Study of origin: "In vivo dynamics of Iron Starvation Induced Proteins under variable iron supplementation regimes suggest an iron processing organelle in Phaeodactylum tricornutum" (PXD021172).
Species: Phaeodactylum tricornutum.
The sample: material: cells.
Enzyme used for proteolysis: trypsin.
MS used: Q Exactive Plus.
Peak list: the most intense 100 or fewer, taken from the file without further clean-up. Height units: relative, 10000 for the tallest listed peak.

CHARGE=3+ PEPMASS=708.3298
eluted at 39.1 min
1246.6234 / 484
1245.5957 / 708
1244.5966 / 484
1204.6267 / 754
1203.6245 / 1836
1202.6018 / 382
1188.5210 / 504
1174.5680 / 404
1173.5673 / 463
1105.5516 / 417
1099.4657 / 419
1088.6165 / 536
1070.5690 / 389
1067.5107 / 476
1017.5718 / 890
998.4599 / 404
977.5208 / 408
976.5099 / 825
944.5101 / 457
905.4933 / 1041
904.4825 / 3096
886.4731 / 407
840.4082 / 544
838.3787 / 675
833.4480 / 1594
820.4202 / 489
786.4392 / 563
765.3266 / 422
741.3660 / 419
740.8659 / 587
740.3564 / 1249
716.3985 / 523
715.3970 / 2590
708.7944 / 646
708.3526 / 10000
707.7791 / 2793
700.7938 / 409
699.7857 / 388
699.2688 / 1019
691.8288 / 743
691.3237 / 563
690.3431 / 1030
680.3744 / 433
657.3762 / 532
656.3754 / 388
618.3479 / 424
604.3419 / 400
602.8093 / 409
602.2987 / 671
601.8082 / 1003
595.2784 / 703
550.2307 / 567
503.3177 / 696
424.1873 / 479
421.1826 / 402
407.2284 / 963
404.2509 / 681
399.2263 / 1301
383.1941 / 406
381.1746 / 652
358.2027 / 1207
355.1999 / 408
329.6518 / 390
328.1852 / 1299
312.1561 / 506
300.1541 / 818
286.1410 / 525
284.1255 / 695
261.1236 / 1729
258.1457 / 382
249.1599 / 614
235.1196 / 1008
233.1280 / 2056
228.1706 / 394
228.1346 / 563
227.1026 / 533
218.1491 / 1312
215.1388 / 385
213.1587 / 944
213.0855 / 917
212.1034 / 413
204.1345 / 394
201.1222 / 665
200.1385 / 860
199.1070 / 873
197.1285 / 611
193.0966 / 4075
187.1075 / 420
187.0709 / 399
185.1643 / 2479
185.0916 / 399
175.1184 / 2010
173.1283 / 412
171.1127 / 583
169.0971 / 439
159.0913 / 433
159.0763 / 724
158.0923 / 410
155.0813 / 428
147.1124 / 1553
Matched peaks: 147.1124 y1 | 193.0966 a2 | 200.1385 y2-18 | 201.1222 y2-17 | 218.1491 y2 | 258.1457 internal-SVA | 284.1255 internal-APD | 312.1561 internal-PDV | 358.2027 y7^2+ | 383.1941 internal-APDV | 404.2509 y4 | 421.1826 internal-PHAD | 424.1873 internal-YPY | 503.3177 y5 | 618.3479 y6 | 691.8288 y14^2+ | 715.3970 y7 | 716.3985 y7 isotope | 740.3564 y15^2+ | 786.4392 y8 | 944.5101 y10 | 1245.5957 y13
Proposed peptide: GYPYYPHADDGTAPDVSVAK
Confidence: 99%
Modifications: none | Chemical formula: C96H135N23O32 | Monoisotopic mass: 2121.9643 Da | Intensity explained: 24% | Bond coverage: 11 of 19 | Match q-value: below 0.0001 | Taxon: Phaeodactylum tricornutum | Measured neutral mass: 2121.968 Da | Order taken from the database: G1-Y5, A8-D10, G11-T12, S17-V18
Another precursor seems to contribute: VIDAIATQNITTR/2 at m/z 708.40, with 175.1184 y1 | 213.1587 b2 | 328.1852 b3 | 399.2263 b4 | 604.3419 y5 | 833.4480 y7 | 904.4825 y8 | 1017.5718 y9 | 1203.6245 y11